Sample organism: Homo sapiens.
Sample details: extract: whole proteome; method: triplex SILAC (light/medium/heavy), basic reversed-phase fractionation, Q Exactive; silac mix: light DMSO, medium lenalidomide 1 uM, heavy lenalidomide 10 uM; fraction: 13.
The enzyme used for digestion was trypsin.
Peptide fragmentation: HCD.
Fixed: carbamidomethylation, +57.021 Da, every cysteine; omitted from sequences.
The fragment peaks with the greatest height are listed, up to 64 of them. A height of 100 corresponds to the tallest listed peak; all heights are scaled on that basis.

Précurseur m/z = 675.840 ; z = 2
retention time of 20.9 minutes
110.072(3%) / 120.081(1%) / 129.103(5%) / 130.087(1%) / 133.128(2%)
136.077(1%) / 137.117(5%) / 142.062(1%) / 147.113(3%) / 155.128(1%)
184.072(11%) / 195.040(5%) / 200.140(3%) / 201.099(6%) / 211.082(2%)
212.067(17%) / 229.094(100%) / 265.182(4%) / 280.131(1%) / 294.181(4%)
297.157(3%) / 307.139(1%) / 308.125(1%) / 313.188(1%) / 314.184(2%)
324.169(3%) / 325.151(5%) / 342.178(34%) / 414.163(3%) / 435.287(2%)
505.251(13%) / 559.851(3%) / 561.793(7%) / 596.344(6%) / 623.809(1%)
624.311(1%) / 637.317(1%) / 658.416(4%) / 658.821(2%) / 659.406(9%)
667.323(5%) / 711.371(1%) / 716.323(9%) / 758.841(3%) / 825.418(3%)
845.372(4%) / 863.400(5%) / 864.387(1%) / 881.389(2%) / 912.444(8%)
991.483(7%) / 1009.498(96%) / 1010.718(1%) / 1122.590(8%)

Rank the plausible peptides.
* NNLPSNDSSKFK: 99%

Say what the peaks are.
120.081 = imm F | 129.103 = y1-H2O | 130.087 = y1-NH3 | 147.113 = y1 | 201.099 = a2 | 211.082 = b2-H2O | 212.067 = b2-NH3 | 229.094 = b2 | 294.181 = y2 | 314.184 = a3 | 324.169 = b3-H2O | 325.151 = b3-NH3 | 342.178 = b3 | 414.163 = internal-PSND | 505.251 = y9++ | 561.793 = y10++ | 596.344 = y5 | 667.323 = precursor-NH3++ | 711.371 = y6 | 825.418 = y7 | 912.444 = y8 | 991.483 = y9-H2O | 1009.498 = y9 | 1122.590 = y10

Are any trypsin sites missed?
Total missed: 1 (after K10).